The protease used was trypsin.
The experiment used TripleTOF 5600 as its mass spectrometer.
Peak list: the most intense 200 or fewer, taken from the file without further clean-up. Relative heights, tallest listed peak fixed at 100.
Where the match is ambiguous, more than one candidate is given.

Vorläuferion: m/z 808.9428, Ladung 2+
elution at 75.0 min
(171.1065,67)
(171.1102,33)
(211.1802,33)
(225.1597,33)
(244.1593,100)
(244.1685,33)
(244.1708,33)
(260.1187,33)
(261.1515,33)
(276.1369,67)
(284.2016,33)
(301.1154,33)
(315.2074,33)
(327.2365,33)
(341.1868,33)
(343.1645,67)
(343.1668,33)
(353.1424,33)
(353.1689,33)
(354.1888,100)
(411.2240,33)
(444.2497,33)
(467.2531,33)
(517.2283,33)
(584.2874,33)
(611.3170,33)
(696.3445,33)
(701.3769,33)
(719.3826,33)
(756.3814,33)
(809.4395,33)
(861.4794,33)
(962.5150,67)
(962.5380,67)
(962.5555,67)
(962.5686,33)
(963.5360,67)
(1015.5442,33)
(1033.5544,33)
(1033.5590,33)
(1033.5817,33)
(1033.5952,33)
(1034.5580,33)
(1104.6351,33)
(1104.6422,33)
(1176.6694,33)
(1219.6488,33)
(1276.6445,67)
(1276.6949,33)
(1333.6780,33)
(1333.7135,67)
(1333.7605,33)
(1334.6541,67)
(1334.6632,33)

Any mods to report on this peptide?
No, none.

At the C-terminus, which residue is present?
Lysine [K].

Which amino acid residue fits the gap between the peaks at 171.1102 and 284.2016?
The gap amounts to 113.0914; the matching residue is leucine or isoleucine (L/I) at residue mass 113.0841.

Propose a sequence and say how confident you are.
GLLGGDAATGTFQLAPK, probability 0.99

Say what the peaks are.
171.11 -> b2, 244.17 -> y2, 284.20 -> b3, 301.12 -> int(GGDA), 315.21 -> y3, 343.16 -> int(LGGD), 756.38 -> b9, 861.48 -> y8, 962.54 -> y9, 963.54 -> y9 13C, 1015.54 -> y10-H2O, 1033.56 -> y10, 1034.56 -> y10 13C, 1219.65 -> y12, 1276.64 -> y13, 1333.68 -> y14

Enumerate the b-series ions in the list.
b2, b3 and b9.

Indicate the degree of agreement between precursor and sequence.
Error +8.7 ppm vs. calculated m/z 808.9358.

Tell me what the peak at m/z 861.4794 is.
The signal at m/z 861.4794 corresponds to y8, namely the last 8 residues (GTFQLAPK), charge 1+.

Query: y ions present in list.
y2, y3, y8, y9, y10, y12, y13 and y14.